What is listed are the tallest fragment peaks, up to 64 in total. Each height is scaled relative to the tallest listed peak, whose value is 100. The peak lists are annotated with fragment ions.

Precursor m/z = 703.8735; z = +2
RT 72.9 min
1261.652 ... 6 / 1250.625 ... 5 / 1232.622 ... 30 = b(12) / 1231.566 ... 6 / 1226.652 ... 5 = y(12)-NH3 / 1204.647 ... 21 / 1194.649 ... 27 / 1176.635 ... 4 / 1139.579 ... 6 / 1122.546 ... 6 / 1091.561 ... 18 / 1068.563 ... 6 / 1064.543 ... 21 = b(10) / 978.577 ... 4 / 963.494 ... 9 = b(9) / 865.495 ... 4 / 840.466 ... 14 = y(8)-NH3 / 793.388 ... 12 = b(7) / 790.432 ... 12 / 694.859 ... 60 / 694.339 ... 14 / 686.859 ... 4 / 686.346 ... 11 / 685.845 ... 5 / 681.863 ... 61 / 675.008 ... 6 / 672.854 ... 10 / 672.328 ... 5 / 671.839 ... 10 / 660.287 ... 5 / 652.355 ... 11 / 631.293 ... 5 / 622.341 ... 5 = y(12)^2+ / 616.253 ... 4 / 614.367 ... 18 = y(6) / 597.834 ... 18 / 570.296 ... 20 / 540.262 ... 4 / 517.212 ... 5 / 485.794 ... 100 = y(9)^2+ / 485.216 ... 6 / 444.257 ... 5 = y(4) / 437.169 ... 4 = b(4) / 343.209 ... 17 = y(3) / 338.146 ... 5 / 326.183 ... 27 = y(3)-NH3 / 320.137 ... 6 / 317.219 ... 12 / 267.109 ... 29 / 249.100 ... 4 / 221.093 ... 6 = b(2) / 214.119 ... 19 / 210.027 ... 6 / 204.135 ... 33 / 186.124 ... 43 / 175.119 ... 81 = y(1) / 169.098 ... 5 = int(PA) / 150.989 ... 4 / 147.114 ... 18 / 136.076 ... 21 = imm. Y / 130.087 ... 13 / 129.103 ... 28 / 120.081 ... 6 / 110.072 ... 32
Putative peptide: YGTDLSRGLTPAR
Reliability: near certain, 99%
Could also be: nothing close
Modifications: none; Molecular formula: C60H99N19O20; Matched intensity: 37%; Protein: Sodium/potassium-transporting ATPase subunit alpha-1 (Atp1a1, Q8VDN2); Taxon: Mus musculus
Probably co-isolated: NVSEIRQYTLGK (2+, m/z 704.39): y(1) at 147.114, y(2) at 204.135, b(2) at 214.119, y(3) at 317.219, y(7) at 865.495, y(8) at 978.577, y(10) at 1194.649, b(11) at 1261.652

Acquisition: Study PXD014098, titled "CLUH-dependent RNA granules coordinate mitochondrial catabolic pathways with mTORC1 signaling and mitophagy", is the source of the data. The sample is from Mus musculus. Recorded for this sample: material: primary hepatocytes; genotype: liver-specific Cluh knockout. Protease for the digest: trypsin. Spectra were recorded on Q Exactive using HCD fragmentation.